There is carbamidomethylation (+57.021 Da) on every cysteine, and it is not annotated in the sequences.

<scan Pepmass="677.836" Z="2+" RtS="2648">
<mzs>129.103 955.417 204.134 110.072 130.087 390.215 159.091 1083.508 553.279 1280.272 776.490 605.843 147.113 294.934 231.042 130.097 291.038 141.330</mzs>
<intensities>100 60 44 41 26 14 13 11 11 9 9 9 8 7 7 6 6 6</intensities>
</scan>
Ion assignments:
- y1, 147.113
- y2, 204.134
- y3, 390.215
- y4, 553.279
- y8, 955.417
- y9, 1083.508
- y1-H2O, 129.103
- y1-NH3, 130.087
- immonium W, 159.091
Best match: TGIKGESEYWGK
Reliability: secure
Elemental formula: C61H91N15O20 | Calculated mass: 1353.6565 Da | Bonds covered: 6 of 11 | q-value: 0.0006 | Protein's organism: Helicobacter pylori | Observed mass: 1353.657 Da | Residues whose order the peaks leave open: T1-I3, G5-E8

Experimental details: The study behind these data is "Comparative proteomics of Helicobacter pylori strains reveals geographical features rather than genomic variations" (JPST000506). The sample: organism: Helicobacter pylori. Protease: trypsin.